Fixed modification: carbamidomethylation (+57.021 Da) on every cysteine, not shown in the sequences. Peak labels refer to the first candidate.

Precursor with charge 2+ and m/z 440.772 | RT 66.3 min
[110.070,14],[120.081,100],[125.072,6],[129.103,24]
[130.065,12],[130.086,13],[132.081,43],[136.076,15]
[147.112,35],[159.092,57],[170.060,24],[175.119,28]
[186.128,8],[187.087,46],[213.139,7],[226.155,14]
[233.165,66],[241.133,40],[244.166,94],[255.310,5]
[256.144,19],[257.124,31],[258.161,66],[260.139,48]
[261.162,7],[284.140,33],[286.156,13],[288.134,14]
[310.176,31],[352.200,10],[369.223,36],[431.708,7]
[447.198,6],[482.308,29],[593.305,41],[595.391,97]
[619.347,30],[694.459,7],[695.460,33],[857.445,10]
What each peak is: y_1+ +R at 175.119, y_3+ +PP at 369.223, y_4+ +L at 482.308, y_5+ +L at 595.391, y_6+ +V at 694.459, b_2+ +WV at 286.156, y_3-NH3+ at 352.200, a_2+ at 258.161, immonium W at 159.092
What it could be: {"WVLLPPR": "very strong"}
Mods: none
Calculated monoisotopic mass: 879.5331 Da
Explained intensity: 28%

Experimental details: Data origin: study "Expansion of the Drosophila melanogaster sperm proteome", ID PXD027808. Organism(s): Drosophila melanogaster. Sample details: strain: w1118; material: sperm from seminal vesicles; time: 7 days old; medium: cornmeal medium. Enzyme used for proteolysis: trypsin. Acquired on Q Exactive.